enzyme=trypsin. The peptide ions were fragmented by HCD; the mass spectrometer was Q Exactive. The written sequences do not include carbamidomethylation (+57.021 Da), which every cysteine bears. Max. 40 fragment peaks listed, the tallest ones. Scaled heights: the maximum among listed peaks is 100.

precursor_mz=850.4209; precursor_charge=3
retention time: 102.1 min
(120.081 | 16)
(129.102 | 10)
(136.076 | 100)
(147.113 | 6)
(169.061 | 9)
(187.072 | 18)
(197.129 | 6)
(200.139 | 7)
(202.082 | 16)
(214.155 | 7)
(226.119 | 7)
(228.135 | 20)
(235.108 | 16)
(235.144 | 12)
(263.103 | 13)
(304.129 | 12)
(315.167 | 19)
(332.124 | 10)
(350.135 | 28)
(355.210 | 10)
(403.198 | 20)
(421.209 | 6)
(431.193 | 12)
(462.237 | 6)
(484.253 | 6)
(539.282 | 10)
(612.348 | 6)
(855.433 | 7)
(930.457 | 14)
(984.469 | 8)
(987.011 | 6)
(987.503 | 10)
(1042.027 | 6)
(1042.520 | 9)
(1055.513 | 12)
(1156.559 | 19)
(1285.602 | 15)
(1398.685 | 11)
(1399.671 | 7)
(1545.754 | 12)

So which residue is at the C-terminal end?
That is lysine (K).

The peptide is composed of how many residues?
The peptide has 22 residues.

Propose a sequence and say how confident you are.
{"EGYVQISNIFLETAENEKEHAK": "almost certain"}

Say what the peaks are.
147.11 y1, 355.21 y3, 484.25 y4, 612.35 y5, 855.43 y7, 984.47 y8, 1055.51 y9, 1156.56 y10, 1285.60 y11, 1398.69 y12, 1545.75 y13, 930.46 y16^2+, 987.01 y17^2+, 187.07 b2, 350.14 b3, 129.10 y1-18, 200.14 y2-18, 1042.03 y18-18^2+, 1042.52 y18-17^2+, 169.06 b2-18, 332.12 b3-18, 431.19 b4-18, 202.08 int SN, 228.14 int VQ, 315.17 int ISN, 462.24 int SNIF, 120.08 Imm-F, 136.08 Imm-Y

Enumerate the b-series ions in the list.
b2 and b3.

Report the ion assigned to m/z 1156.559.
The signal at m/z 1156.559 corresponds to y10, namely the last 10 residues (TAENEKEHAK), charge 1+.